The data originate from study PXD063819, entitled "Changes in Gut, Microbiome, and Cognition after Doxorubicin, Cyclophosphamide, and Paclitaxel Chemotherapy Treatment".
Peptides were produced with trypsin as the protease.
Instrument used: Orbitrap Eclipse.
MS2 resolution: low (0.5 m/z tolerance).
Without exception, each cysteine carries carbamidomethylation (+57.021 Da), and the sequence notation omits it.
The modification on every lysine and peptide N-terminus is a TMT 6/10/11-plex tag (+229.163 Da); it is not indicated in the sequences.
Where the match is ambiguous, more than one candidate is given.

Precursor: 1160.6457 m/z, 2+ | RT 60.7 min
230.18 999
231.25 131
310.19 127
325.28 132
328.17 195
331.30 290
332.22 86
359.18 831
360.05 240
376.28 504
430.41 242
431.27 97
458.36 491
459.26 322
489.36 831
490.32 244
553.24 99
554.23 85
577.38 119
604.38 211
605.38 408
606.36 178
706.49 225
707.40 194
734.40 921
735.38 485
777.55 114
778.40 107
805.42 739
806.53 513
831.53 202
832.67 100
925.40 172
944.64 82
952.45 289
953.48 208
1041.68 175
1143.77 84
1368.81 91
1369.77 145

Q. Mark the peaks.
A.
a1+ 331.30
b1+ 359.18
b1+ iso1 360.05
y1+ 376.28
a2+ 430.41
b2+ 458.36
y2+ 489.36
y2+ iso1 490.32
a3+ 577.38
y3+ 604.38
b3+ 605.38
b3+ iso1 606.36
a4+ 706.49
b4+ 734.40
b4+ iso1 735.38
b5+ 805.42
y5+ 831.53
y5+ iso1 832.67
y6+ 944.64
b6+ 952.45
b6+ iso1 953.48
y7+ 1041.68
y10+ 1368.81

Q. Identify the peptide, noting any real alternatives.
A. EVFEAFPETPINIDIK (confident, 99%)